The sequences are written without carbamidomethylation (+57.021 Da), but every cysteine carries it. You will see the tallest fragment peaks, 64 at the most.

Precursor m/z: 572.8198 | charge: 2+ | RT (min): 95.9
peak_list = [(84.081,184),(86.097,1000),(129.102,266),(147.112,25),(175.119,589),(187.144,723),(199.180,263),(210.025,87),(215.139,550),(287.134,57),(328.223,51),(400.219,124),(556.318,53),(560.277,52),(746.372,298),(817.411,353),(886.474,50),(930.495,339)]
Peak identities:
175.119: y1 +R
560.277: y4 +QEQ
746.372: y6 +SV
817.411: y7 +A
930.495: y8 +L
215.139: b2 +TL
328.223: b3 +L
187.144: a2
86.097: Imm-L/I
Sequence: TLLASVQEQR
ID confidence: confident, 99%
PTMs: none
Molecular formula: C48H85N15O17
Theoretical neutral mass: 1143.6248 Da
Explained intensity: 78%
Backbone bonds with an ion: 5 of 9
Protein match: Peptidase (PP_1908, Q88LM2)
Neutral mass: 1143.625 Da
Residues whose order the peaks leave open: T1-L2, S5-V6, Q7-Q9

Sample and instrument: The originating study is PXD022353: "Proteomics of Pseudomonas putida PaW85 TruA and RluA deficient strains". Sample: Pseudomonas putida KT2440. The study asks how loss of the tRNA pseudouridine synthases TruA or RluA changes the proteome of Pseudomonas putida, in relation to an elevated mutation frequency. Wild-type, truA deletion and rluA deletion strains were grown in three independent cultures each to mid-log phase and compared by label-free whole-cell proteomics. Sample conditions: strain: PaW85 (KT2440 isogenic); material: whole cells; genotype: truA deletion; medium: M9 glucose + casamino acids; time: mid-log phase. Proteins were digested with trypsin. The spectra were recorded on LTQ Orbitrap XL.